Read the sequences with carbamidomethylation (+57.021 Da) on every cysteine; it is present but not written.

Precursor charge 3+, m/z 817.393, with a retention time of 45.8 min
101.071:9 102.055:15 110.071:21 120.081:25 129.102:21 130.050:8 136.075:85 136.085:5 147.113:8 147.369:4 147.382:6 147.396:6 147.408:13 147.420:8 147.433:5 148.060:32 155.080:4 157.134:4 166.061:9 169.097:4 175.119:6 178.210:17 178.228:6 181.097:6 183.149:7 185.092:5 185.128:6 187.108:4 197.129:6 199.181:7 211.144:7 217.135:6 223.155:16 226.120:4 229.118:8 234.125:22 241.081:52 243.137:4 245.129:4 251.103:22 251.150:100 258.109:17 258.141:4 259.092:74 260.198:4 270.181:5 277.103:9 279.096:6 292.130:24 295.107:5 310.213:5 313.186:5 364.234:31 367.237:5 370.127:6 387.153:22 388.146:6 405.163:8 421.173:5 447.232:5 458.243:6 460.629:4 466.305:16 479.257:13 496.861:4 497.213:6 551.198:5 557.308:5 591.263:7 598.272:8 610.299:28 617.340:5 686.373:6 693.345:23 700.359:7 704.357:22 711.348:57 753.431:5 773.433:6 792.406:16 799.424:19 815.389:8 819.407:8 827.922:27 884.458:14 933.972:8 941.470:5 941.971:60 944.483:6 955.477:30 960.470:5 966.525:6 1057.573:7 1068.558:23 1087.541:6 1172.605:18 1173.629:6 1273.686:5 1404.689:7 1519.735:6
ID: LHIDMTPFLKESGNALDYQEE
Chance of being right: 99%
Elemental formula: C108H164N26O37S; Share of listed intensity explained: 64%; Backbone bonds with an ion: 14 of 20; Stretches of unproven order: L1-H2, P7-F8, K10-N14
Interpreted peaks: 101.071 is immonium Q, 102.055 is immonium E, 110.071 is immonium H, 120.081 is immonium F, 130.050 is y1-H2O, 136.075 is immonium Y, 148.060 is y1, 157.134 is internal-AL-CO, 185.128 is internal-AL, 217.135 is internal-PF-CO, 223.155 is a2, 229.118 is internal-ID, 245.129 is internal-PF, 251.103 is internal-DY-CO, 251.150 is b2, 258.109 is internal-QE, 258.141 is internal-KE, 259.092 is y2-H2O, 277.103 is y2, 279.096 is internal-DY, 292.130 is internal-YQ, 364.234 is b3, 387.153 is y3-H2O, 388.146 is internal-ESGN, 405.163 is y3, 421.173 is internal-YQE, 479.257 is b4, 497.213 is internal-HIDM, 551.198 is y4-NH3, 610.299 is b5, 693.345 is b6-H2O, 711.348 is b6, 792.406 is b14++, 819.407 is b15-NH3++, 827.922 is b15++, 884.458 is b16++, 941.971 is b17++, 955.477 is b8, 1068.558 is b9, 1087.541 is b19++

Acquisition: How were the spectra acquired? On Orbitrap Fusion ETD, using HCD. The peptides are synthetic standards.